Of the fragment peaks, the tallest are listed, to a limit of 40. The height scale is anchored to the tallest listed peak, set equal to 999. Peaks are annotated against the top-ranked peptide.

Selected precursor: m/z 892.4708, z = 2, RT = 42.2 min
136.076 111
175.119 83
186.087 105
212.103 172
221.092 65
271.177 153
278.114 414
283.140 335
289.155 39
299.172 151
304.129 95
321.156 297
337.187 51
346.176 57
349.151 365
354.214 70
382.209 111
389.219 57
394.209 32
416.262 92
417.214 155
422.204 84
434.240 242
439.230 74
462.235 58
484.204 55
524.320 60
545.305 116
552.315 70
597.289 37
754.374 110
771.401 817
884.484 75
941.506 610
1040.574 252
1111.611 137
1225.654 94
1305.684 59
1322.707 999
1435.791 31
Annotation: {"y1 +R": 175.12, "y3 +QL": 416.26, "y4 +E": 545.31, "y6 +PE": 771.40, "y7 +I": 884.48, "y8 +G": 941.51, "y9 +V": 1040.57, "y10 +A": 1111.61, "y11 +N": 1225.65, "y12 +P": 1322.71, "y13 +L": 1435.79, "b2 +YG": 221.09, "b3 +G": 278.11, "b4 +A": 349.15, "b5 +L": 462.24, "y2-NH3": 271.18, "y6-NH3": 754.37, "y12-NH3": 1305.68, "a4": 321.16, "a5": 434.24, "internal NA": 186.09, "internal PN": 212.10, "internal PNA": 283.14, "internal GGAL": 299.17, "internal PNAV": 382.21, "internal PNAVG": 439.23, "internal PEEQ": 484.20, "internal PNAVGI": 552.32, "internal PEEQL": 597.29, "Imm-Y": 136.08}
Possible sequences:
  YGGALPNAVGIPEEQLR [0.99]
Modifications: none
Formula: C79H126N22O25
Calculated monoisotopic mass: 1782.9264 Da
Bonds covered: 13 of 16
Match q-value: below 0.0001
Species: Prevotella intermedia
Observed mass: 1782.927 Da

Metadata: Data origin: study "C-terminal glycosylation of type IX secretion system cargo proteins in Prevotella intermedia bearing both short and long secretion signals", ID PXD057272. Biological source: Prevotella intermedia ATCC 25611 = DSM 20706. The sample: strain: ATCC 25611; medium: brain-heart infusion and tryptic soy broth with hemin, vitamin K and cysteine; time: 24 h growth. Protease for the digest: trypsin. Data were collected on Orbitrap Fusion Lumos.